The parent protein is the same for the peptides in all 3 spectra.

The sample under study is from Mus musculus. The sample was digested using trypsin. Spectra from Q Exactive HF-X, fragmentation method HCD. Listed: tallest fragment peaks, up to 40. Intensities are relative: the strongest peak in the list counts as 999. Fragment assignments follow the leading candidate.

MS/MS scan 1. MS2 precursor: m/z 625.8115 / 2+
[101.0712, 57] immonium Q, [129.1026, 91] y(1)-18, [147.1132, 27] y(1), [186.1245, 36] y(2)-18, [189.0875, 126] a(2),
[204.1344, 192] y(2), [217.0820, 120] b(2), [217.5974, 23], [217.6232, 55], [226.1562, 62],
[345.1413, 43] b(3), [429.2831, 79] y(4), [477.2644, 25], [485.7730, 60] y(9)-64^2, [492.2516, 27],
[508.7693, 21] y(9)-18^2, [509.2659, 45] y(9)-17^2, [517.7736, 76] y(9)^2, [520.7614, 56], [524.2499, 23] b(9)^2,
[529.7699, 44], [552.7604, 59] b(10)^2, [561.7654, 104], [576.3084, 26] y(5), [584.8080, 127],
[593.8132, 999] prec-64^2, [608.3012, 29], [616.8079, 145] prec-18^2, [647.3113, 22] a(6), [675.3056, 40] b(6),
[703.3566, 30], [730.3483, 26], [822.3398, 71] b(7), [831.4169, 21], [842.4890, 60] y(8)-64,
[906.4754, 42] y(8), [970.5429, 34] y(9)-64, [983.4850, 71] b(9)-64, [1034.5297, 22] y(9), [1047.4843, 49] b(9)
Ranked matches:
1) SEQSSRM(ox)PKGK - 0.99

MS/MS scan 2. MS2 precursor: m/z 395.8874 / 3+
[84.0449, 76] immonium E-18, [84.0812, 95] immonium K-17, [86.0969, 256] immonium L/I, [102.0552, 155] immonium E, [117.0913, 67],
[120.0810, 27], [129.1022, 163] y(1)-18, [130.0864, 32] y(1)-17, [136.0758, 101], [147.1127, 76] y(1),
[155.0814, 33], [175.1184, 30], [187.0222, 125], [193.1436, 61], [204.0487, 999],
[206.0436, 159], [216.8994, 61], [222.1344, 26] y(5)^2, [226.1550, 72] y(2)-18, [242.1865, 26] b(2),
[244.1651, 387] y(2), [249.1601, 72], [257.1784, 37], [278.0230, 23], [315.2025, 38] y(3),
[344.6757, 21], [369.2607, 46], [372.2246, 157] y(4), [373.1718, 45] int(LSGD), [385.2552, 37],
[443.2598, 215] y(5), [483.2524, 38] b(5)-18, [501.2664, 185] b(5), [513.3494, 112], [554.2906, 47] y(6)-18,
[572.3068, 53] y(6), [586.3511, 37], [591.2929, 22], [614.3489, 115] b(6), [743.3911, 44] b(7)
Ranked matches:
1) KLSGDLEAGAPK - 0.99

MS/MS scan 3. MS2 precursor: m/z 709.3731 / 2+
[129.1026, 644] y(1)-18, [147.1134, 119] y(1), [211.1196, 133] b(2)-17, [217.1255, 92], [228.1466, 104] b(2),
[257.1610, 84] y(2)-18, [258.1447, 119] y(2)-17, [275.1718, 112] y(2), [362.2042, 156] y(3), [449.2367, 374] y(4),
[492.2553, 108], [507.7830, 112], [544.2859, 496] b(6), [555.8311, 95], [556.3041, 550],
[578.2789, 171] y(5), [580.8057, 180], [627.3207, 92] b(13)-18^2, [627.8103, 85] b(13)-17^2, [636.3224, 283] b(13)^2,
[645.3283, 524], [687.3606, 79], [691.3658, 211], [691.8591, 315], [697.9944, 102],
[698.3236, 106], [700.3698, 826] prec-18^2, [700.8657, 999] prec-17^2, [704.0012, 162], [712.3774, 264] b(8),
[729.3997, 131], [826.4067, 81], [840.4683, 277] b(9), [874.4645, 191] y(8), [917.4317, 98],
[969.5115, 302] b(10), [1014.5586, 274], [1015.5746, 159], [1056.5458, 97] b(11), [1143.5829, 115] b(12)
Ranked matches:
1) ARGTSAPAKESSQK - 0.99

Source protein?
Treacle protein (Tcof1, O08784).

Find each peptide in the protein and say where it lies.
ARGTSAPAKESSQK (376-389), SEQSSRMPKGK (923-933), KLSGDLEAGAPK (1189-1200).

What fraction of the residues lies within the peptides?
Coverage 3% (37/1320 residues).